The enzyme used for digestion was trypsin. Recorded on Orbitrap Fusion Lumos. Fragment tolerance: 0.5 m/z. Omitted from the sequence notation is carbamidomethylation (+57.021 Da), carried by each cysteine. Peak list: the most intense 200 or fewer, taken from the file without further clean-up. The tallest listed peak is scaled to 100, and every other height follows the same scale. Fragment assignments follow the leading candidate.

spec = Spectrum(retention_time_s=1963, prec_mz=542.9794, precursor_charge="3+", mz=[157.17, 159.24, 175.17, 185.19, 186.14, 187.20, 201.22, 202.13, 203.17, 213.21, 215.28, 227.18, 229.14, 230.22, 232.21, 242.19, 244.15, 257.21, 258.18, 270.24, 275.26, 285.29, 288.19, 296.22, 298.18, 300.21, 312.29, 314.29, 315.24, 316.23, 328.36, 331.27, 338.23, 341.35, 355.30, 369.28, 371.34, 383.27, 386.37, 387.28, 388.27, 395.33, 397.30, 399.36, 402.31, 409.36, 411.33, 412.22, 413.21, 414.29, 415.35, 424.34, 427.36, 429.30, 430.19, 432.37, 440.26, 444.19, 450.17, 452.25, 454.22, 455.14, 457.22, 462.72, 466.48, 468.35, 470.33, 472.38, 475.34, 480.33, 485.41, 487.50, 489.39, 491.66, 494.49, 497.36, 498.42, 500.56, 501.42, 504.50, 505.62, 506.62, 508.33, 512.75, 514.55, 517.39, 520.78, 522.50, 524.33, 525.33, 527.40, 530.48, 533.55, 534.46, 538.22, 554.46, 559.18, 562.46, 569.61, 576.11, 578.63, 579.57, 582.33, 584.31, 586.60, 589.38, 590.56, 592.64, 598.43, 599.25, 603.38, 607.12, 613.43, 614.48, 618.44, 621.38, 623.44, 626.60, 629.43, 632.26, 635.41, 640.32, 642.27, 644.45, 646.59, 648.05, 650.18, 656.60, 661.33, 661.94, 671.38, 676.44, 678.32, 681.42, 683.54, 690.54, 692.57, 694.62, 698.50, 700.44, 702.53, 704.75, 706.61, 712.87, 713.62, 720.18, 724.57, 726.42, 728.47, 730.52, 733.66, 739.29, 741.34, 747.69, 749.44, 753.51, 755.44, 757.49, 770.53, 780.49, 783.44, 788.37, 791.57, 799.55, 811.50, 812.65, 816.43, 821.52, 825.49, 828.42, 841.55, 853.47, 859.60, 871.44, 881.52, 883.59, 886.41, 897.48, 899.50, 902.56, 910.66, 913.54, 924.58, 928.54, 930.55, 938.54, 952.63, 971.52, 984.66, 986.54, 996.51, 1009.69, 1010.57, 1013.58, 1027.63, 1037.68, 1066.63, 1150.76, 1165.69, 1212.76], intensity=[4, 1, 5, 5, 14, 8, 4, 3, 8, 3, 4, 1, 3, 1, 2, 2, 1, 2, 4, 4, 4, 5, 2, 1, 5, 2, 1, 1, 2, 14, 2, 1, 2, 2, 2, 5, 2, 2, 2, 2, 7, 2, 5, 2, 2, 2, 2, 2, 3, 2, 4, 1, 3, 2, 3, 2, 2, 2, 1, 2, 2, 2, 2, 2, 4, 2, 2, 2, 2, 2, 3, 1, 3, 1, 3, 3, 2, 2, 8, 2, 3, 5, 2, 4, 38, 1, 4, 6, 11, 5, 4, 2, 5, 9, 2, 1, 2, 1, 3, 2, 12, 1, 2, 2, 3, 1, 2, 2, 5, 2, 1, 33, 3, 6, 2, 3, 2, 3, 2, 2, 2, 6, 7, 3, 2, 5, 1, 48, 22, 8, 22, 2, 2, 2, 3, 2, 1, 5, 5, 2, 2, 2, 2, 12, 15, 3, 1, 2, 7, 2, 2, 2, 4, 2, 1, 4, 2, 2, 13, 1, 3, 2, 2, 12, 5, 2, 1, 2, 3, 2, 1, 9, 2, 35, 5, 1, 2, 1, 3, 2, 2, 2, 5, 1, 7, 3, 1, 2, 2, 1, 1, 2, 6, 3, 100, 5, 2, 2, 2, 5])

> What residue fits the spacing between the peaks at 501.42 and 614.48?
The gap comes to 113.06. The residue that fits is leucine or isoleucine (L/I), residue mass 113.08.

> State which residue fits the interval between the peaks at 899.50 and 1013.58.
The residue mass of asparagine (N) is 114.04, which matches the gap of 114.08.

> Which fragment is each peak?
b_2 203.17, y_2 275.26, b_3-H2O 298.18, b_3 316.23, y_3 388.27, b_4 415.35, b_5-H2O 454.22, b_5 472.38, y_4 501.42, y_9^2 514.55, y_10^2 578.63, y_11^2 607.12, y_5 614.48, y_12^2 656.60, y_13^2 712.87, y_6 728.47, y_14^2 770.53, y_7 799.55, b_9 899.50, y_8 930.55, b_10 1013.58, y_9 1027.63, y_11 1212.76

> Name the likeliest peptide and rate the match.
SDIVGKPMANLLIQK
ID confidence: 0.99

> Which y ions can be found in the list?
y2, y3, y4, y5, y6, y7, y8, y9, y10, y11, y12, y13 and y14.

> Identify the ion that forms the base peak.
The identity of the m/z 1027.63 peak is y_9: the last 9 residues (PMANLLIQK), charge 1+.